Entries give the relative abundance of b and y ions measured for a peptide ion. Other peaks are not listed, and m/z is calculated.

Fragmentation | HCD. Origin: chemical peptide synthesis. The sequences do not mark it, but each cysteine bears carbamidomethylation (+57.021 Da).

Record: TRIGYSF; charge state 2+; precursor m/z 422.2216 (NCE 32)
166.09 100 y1
253.12 40 y2
258.16 4 b2
371.24 8 b3
428.26 54 b4
591.32 59 b5
678.36 33 b6

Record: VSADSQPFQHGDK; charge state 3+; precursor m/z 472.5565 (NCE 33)
147.11 4 y1
187.11 16 b2
262.14 2 y2
319.16 10 y3
414.70 15 y7^2+
456.22 22 y4
522.25 3 y9^2+
579.76 5 y10^2+
584.28 7 y5
615.28 5 y11^2+
658.80 8 y12^2+
731.35 9 y6
828.40 100 y7
1043.49 6 y9
1158.52 3 y10

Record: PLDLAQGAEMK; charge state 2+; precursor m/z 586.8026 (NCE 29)
147.11 9 y1
211.14 31 b2
278.15 17 y2
326.17 61 b3
407.20 6 y3
439.26 13 b4
478.23 4 y4
510.29 6 b5
535.25 23 y5
638.35 4 b6
663.31 20 y6
734.35 47 y7
766.41 2 b8
847.43 28 y8
895.45 6 b9
962.46 100 y9
1075.55 35 y10

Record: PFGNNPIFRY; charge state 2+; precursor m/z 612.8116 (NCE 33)
182.08 5 y1
245.13 18 b2
302.15 9 b3
338.18 9 y2
348.20 2 y5^2+
416.19 11 b4
485.25 11 y3
522.27 4 b9^2+
530.24 8 b5
598.33 7 y4
627.29 1 b6
695.39 80 y5
809.43 23 y6
923.47 18 y7
980.49 100 y8
1127.56 50 y9

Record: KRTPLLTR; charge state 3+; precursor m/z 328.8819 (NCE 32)
175.12 40 y1
242.16 4 b4^2+
276.17 50 y2
285.20 14 b2
298.70 1 b5^2+
300.20 1 y5^2+
386.25 3 b3
389.25 100 y3
428.77 10 y7^2+
483.30 2 b4
502.33 24 y4
596.39 5 b5
599.39 7 y5
700.44 1 y6